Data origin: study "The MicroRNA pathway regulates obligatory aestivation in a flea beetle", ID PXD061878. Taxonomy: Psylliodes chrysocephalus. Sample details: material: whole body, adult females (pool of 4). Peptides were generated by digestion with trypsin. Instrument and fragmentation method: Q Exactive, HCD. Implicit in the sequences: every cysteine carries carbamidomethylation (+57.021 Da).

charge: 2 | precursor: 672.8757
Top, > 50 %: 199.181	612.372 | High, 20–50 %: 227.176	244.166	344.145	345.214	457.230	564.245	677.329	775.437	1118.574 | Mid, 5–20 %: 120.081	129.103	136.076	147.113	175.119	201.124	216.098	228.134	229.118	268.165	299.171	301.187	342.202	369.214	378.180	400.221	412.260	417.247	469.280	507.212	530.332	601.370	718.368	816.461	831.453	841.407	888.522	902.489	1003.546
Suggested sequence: LLDDLYPAVTPK
Probability: 99%
Modified residues: none | Molecular formula: C63H101N13O19 | Taxon: Psylliodes chrysocephalus | Measured neutral mass: 1343.737 Da
Assigned peaks: a2 199.181; y6 612.372; y10 1118.574; b2 227.176; y7 775.437; int(LDD) 344.145; y3 345.214; b4 457.230; y2 244.166; int(PAVT) 369.214; y9 1003.546; b3 342.202; int(DDLY) 507.212; y1-H2O 129.103; y1 147.113; imm Y 136.076; int(PAV) 268.165; y8 888.522; int(VT) 201.124; int(LD) 229.118